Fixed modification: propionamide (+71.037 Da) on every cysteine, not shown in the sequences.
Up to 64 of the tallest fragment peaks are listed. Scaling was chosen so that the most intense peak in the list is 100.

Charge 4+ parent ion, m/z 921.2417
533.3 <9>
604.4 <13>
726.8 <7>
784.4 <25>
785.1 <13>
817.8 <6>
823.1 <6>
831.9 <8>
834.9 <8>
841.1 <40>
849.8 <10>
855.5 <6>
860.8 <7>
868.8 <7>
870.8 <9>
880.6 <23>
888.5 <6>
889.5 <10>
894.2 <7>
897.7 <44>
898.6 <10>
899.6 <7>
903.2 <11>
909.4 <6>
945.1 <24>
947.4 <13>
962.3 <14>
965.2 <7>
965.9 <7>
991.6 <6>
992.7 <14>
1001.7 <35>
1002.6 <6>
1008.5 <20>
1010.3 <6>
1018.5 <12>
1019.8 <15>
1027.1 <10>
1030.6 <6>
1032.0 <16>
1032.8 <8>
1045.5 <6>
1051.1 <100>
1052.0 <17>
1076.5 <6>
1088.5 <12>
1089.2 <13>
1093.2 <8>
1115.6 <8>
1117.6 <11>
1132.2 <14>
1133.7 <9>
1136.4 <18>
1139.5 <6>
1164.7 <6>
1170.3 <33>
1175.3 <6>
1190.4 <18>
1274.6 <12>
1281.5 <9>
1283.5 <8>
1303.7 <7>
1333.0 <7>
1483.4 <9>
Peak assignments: 533.3 [y4] | 604.4 [y5 +A] | 947.4 [y8 +DDL] | 1018.5 [y9 +A] | 1117.6 [y10 +V] | 1303.7 [y12 +SV] | 823.1 [y15^2+ +NNI] | 880.6 [y16^2+ +D] | 945.1 [y17^2+ +E] | 1001.7 [y18^2+ +L] | 1115.6 [y20^2+ +DI] | 991.6 [y27^3+] | 784.4 [b15^2+] | 841.1 [b16^2+ +I] | 897.7 [b17^2+ +L] | 962.3 [b18^2+ +E] | 1019.8 [b19^2+ +D] | 1076.5 [b20^2+ +N] | 1133.7 [b21^2+ +N] | 1190.4 [b22^2+ +I] | 1283.5 [b24^2+ +SV] | 1333.0 [b25^2+ +V] | 1483.4 [b28^2+ +ADD] | 992.7 [y18-H2O^2+] | 888.5 [b17-H2O^2+]
Top candidate: VLLTGILADSKDILDILEDNNISVVADDLAQETR
ID confidence: 90%
Monoisotopic mass: 3680.9360 Da | Precursor error: +0.5 ppm | Intensity explained: 45% | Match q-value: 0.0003 | Neutral mass: 3680.938 Da | Stretches of unproven order: V1-L7, A8-L14, S23-V24, Q31-R34

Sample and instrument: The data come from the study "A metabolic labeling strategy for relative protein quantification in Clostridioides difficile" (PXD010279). The specimen is from Clostridioides difficile 630. Protease used: trypsin. Recorded with CID fragmentation (instrument: LTQ Orbitrap Velos). Low-resolution MS/MS; allow 0.5 m/z on fragment masses.